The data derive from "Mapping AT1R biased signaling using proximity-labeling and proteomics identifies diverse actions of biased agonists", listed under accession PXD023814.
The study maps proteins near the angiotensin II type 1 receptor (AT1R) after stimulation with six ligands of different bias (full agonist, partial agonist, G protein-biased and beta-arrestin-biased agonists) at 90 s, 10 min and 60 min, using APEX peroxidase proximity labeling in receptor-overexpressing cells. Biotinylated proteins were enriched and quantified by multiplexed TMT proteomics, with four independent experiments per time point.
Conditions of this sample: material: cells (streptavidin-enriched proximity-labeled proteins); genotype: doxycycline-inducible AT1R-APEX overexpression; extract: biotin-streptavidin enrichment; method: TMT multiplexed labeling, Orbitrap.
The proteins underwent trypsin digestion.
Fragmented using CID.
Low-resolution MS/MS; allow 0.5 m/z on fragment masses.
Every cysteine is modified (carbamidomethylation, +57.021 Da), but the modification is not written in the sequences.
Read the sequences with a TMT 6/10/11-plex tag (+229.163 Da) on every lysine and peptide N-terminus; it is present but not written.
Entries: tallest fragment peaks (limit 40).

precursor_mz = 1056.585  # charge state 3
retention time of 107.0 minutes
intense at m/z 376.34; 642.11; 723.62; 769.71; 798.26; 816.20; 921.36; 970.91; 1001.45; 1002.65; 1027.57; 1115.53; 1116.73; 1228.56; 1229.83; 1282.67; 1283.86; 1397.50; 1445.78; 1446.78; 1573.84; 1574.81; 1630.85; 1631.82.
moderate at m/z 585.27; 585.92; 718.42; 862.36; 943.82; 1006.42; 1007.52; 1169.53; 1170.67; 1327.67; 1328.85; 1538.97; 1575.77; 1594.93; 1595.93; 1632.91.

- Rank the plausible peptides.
  - FPQYLQYLYQGPIVLNPWDQVK 99%

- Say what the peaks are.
  970.91 -> b14++, 1001.45 -> y6, 816.20 -> b11++, 1115.53 -> y7, 1027.57 -> b15++, 921.36 -> b13++, 798.26 -> y12++, 1573.84 -> b10, 1228.56 -> y8, 1283.86 -> y19++, 642.11 -> b8++, 376.34 -> y1, 769.71 -> y11++, 1445.78 -> b9, 1282.67 -> b8, 1630.85 -> b11, 723.62 -> b9++, 1006.42 -> b6, 862.36 -> y13++, 943.82 -> y14++, 1327.67 -> y9, 1595.93 -> y12 isotope, 1169.53 -> b7, 718.42 -> y4, 1007.52 -> b6 isotope, 1594.93 -> y12

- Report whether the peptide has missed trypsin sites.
  Count: 0.

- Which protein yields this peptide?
  Alpha-S2-casein (CSN1S2, P02663, Bos taurus), residues 107 to 128.